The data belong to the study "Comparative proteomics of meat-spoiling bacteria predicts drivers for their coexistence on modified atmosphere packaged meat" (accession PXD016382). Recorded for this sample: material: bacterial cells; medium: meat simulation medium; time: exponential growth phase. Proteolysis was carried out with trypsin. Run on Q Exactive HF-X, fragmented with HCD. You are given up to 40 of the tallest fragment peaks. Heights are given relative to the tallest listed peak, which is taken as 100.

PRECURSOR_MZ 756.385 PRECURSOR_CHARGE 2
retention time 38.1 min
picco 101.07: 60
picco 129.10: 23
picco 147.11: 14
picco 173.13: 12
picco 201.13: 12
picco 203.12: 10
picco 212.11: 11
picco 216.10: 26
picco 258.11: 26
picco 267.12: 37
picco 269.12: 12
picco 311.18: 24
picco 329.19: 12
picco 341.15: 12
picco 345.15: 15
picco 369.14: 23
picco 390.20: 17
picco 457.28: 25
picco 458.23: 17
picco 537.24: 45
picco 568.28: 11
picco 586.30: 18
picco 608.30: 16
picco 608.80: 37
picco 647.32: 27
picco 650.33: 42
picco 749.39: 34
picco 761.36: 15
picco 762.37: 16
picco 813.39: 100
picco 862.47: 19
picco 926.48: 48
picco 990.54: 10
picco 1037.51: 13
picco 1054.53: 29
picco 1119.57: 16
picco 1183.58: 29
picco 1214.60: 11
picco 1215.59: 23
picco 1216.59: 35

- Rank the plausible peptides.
  LSQEQIYIM(ox)NEK
Probability correct: 99%

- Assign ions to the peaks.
  immonium Q = 101.07 | y1-H2O = 129.10 | y1 = 147.11 | a2 = 173.13 | b2 = 201.13 | SQ internal = 216.10 | QE internal = 258.11 | b3-H2O = 311.18 | b3 = 329.19 | SQE internal = 345.15 | y3 = 390.20 | b4 = 458.23 | y4 = 537.24 | b5-H2O = 568.28 | b5 = 586.30 | y10-H2O++ = 647.32 | y5 = 650.33 | y6-CH4SO = 749.39 | y6 = 813.39 | y7-CH4SO = 862.47 | y7 = 926.48 | y8-CH4SO = 990.54 | y8-NH3 = 1037.51 | y8 = 1054.53 | y9 = 1183.58

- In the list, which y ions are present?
  y1, y3, y4, y5, y6, y7, y8 and y9.

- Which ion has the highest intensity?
  m/z 813.39 = y6; the last 6 residues (YIMNEK), charge 1+.

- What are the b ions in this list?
  b2, b3, b4 and b5.